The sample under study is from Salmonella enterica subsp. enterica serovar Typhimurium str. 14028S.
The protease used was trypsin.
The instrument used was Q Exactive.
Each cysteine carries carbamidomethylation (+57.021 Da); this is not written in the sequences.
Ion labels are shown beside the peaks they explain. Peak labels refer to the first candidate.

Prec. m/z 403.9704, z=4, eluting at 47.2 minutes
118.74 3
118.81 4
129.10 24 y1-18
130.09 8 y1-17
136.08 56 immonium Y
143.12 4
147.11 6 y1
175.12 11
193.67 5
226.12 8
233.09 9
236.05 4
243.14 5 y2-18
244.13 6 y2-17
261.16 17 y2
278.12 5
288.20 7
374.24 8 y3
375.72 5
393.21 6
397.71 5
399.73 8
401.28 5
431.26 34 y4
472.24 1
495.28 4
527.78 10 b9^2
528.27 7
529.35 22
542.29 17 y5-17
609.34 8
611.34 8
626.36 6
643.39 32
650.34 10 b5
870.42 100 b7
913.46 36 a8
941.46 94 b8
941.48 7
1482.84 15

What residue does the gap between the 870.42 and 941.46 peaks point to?
For a gap of 71.04, the match is alanine (A), with residue mass 71.04.

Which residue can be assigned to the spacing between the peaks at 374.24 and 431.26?
The two peaks differ by 57.02; this matches glycine (G), residue mass 57.02.

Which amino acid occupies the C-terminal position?
K, lysine.

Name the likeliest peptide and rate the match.
LNERHYGALQGLNK
Probability: 0.99

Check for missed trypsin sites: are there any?
Yes, 1; the enzyme did not cut after R4.

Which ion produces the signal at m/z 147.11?
It is y1 at m/z 147.11: the last residue (K), charge 1+.

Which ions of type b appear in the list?
b5, b7, b8 and b9.